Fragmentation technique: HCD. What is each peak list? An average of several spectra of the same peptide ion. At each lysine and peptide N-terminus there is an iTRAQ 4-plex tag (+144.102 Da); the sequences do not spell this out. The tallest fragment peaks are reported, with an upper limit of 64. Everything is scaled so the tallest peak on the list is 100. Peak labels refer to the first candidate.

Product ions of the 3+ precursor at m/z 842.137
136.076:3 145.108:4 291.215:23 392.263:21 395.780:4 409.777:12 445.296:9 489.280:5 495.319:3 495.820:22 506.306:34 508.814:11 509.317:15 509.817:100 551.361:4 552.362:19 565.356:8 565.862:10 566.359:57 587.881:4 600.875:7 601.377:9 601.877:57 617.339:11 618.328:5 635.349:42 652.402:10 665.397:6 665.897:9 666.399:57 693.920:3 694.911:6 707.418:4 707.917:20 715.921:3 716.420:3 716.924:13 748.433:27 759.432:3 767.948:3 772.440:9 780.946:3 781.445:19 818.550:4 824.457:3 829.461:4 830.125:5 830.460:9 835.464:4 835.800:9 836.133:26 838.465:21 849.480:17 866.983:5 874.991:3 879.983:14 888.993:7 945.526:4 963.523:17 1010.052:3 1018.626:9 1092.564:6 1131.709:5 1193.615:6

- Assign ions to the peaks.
  y1 +K 291.215; y2 +T 392.263; y3 +N 506.306; y4 +E 635.349; y5 +L 748.433; y6 +T 849.480; y7 +N 963.523; y8 +E 1092.564; y9 +T 1193.615; b3 +KKE 818.550; b3^2 409.777; b4^2 +A 445.296; b5 +E 1018.626; b5^2 509.817; b6 +I 1131.709; b6^2 566.359; b7^2 +A 601.877; b8^2 +E 666.399; b9^2 +T 716.924; b10^2 +E 781.445; b11^2 +N 838.465; b12^2 +T 888.993; b13^2 +L 945.526; b14^2 +E 1010.052; y3-17 489.280; y4-18 617.339; y4-17 618.328; b9-18^2 707.917; b10-18^2 772.440; b11-18^2 829.461; b12-18^2 879.983; precursor-18^3 836.133; tag ion 145.108

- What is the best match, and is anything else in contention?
  KKEAEIAETENTLENTK 99%

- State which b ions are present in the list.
  b3, b4, b5, b6, b7, b8, b9, b10, b11, b12, b13 and b14.

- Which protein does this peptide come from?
  Merozoite surface protein 1 (MSP1, Q8I0U8), residues 1116 to 1132.

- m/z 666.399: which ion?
  m/z 666.399: b8^2, the first 8 residues (KKEAEIAE), charge 2+.

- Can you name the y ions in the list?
  y1, y2, y3, y4, y5, y6, y7, y8 and y9.